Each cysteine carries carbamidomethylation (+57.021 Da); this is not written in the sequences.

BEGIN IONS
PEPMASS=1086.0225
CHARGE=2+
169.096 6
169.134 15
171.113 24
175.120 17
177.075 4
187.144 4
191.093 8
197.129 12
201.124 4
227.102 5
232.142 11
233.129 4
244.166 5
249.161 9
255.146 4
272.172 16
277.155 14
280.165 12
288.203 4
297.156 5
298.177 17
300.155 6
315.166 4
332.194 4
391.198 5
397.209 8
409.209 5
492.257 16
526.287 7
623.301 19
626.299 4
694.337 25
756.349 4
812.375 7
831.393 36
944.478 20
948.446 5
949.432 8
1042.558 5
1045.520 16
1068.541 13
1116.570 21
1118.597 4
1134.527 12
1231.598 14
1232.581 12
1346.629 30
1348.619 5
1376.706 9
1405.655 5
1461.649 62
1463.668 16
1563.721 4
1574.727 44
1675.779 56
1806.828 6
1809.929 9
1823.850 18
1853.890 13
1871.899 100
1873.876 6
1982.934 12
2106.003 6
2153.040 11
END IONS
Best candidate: AVEPVTLDDDATLHAMGYPR (confidence 0.99)
Mods: none | Theoretical neutral mass: 2170.0365 Da | Matched intensity: 70% | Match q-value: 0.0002
Fragment annotation: 175.120 y1 +R, 272.172 y2 +P, 492.257 y4 +GY, 623.301 y5 +M, 694.337 y6 +A, 831.393 y7 +H, 944.478 y8 +L, 1045.520 y9 +T, 1116.570 y10 +A, 1231.598 y11 +D, 1346.629 y12 +D, 1461.649 y13 +D, 1574.727 y14 +L, 1675.779 y15 +T, 1871.899 y17 +PV, 171.113 b2 +AV, 300.155 b3 +E, 397.209 b4 +P, 255.146 y2-NH3, 1853.890 y17-H2O, 1982.934 y18-H2O, 169.134 int. PV-CO, 197.129 int. PV, 201.124 int. VT, 227.102 int. EP, 280.165 int. PVT-H2O, 298.177 int. PVT, 526.287 int. PVTLD

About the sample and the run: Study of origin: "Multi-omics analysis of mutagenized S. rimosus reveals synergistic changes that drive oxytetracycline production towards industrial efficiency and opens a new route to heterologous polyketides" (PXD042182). The origin of the sample is Streptomyces rimosus subsp. rimosus. Sample conditions: material: cells. Proteolysis was carried out with trypsin. The peptides were measured on Q Exactive HF. Processing: isotope clusters collapsed and converted to charge 1; other peaks left as measured.